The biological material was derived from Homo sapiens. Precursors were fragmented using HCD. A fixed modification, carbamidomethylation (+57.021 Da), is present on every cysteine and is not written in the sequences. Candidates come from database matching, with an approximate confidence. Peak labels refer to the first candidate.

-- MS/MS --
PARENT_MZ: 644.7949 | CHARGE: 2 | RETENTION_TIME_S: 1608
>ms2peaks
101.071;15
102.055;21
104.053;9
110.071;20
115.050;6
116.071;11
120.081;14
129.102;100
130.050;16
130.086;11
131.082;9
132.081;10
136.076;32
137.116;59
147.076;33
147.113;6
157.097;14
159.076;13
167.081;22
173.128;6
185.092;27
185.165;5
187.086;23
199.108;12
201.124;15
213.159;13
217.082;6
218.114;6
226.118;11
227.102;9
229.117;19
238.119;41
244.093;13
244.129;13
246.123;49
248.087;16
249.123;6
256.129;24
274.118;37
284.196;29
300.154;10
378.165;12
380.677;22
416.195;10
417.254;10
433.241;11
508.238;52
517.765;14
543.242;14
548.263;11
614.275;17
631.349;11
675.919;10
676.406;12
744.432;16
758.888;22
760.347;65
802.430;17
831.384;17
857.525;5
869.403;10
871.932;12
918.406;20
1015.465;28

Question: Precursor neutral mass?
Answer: 1287.575 Da, found by subtracting 1.00728 from the m/z and multiplying the difference by 2.

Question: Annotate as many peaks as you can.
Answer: [(101.071, "imm(Q)"), (130.050, "y1-NH3"), (147.076, "y1"), (218.114, "y2"), (238.119, "int(PSA-H2O)"), (246.123, "a2"), (256.129, "int(PSA)"), (274.118, "b2"), (380.677, "y7 2+"), (416.195, "y8 2+"), (433.241, "y4"), (508.238, "y10 2+"), (543.242, "int(PDDSK)"), (548.263, "y5"), (614.275, "int(PDDSKA)"), (760.347, "y7"), (831.384, "y8"), (1015.465, "y10")]

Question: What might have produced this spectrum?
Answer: SWPSAPDDSKAQ [0.99]

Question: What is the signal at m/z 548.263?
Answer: You are looking at y5 at m/z 548.263, which corresponds to the last 5 residues (DSKAQ), charge 1+.